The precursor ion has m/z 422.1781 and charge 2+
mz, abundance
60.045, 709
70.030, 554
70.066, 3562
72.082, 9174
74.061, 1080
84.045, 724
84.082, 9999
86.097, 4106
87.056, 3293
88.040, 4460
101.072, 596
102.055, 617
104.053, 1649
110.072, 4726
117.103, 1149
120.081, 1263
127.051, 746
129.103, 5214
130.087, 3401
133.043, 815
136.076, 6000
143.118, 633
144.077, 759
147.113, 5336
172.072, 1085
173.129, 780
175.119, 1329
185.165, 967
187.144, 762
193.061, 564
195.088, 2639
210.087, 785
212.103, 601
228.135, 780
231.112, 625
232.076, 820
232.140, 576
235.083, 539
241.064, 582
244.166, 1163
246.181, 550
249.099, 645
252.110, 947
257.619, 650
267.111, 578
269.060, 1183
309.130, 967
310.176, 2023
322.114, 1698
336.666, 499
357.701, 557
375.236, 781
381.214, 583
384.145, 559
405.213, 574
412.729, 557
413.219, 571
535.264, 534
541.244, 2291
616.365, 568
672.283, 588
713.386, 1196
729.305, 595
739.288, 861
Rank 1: NGMC(cam)AYK - 0.99
Mods: carbamidomethylation on C4; Formula: C34H54N10O11S2; Calculated monoisotopic mass: 842.3415 Da; Precursor error: +0.2 ppm; Matched intensity: 41%; Stretches of unproven order: none
Fragment ions:
- 84.082: immonium K-NH3
- 87.056: a1
- 104.053: immonium M
- 129.103: y1-H2O
- 130.087: y1-NH3
- 133.043: immonium C(cam)
- 136.076: immonium Y
- 144.077: a2
- 147.113: y1
- 172.072: b2
- 310.176: y2
- 381.214: y3
- 541.244: y4
- 672.283: y5
- 729.305: y6

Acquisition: Proteins were proteolysed with trypsin. Peptide fragmentation: HCD.